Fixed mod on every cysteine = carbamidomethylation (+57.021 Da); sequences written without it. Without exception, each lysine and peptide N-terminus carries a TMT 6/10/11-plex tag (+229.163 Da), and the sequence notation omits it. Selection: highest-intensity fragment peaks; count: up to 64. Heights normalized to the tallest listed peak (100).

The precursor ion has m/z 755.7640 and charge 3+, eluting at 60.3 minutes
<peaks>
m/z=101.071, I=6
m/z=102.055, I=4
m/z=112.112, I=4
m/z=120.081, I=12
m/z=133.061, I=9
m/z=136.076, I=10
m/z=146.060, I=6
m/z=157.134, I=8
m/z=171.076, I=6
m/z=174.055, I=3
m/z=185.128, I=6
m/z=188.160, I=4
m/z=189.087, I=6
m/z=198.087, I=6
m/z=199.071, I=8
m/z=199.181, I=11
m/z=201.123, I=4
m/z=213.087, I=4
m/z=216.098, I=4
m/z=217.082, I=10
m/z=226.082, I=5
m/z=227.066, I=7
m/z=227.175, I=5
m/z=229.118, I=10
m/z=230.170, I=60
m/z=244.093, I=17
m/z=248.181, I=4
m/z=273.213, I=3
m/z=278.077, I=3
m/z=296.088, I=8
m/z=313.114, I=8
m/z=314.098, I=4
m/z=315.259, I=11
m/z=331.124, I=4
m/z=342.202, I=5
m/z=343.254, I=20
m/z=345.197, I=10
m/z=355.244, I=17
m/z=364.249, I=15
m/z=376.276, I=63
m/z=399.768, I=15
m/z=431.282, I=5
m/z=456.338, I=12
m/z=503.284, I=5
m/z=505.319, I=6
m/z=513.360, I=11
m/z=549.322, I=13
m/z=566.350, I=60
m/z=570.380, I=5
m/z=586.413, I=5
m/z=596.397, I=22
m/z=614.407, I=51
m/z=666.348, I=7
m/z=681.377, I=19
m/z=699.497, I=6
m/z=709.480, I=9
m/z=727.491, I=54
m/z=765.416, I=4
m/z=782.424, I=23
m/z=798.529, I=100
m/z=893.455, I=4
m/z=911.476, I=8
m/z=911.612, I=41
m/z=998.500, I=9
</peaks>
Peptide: ILGTLALIDQSETDW(+3.99)K (prob. 0.90)
Mods: oxidation to kynurenine on W15
Chemical formula: C96[13C]8H171N21[15N]2O32
Error: +1.4 ppm
Explained intensity: 80%
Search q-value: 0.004
Protein: Inorganic pyrophosphatase 2, mitochondrial (Ppa2, Q91VM9)
Protein positions: 183-198
Taxon: Mus musculus
Observed mass: 2264.270 Da
Order not fixed by the main ion series: I8-Q10
Ions assigned:
- 376.276: y1
- 566.350: y2
- 681.377: y3
- 782.424: y4
- 911.476: y5
- 998.500: y6
- 343.254: b1
- 456.338: b2
- 513.360: b3
- 614.407: b4
- 727.491: b5
- 798.529: b6
- 911.612: b7
- 549.322: y2-NH3
- 893.455: y5-H2O
- 596.397: b4-H2O
- 709.480: b5-H2O
- 315.259: a1
- 586.413: a4
- 699.497: a5
- 157.134: LA-CO internal
- 185.128: LA internal
- 189.087: SE-CO internal
- 198.087: QS-H2O internal
- 199.071: SE-H2O internal
- 199.181: LI-CO internal
- 201.123: ID-CO internal
- 216.098: QS internal
- 217.082: SE internal
- 227.175: LI internal
- 229.118: ID internal
- 244.093: DQ internal
- 313.114: DQS-H2O internal
- 331.124: DQS internal
- 342.202: LID internal
- 101.071: Imm-Q
- 102.055: Imm-E
- 230.170: tag ion

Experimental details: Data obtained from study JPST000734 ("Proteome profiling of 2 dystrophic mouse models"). In terms of species, the sample is from Mus musculus. The sample: strain: C57BL/6 background; material: tibialis anterior muscle; health: mixed: healthy and Duchenne muscular dystrophy models; time: 16 weeks of age; multiplexed genotypes: wild type, mdx, mdx52 (3 mice each); fraction: IEF fraction 22. Proteolytic enzyme: trypsin. These are HCD spectra acquired on Q Exactive.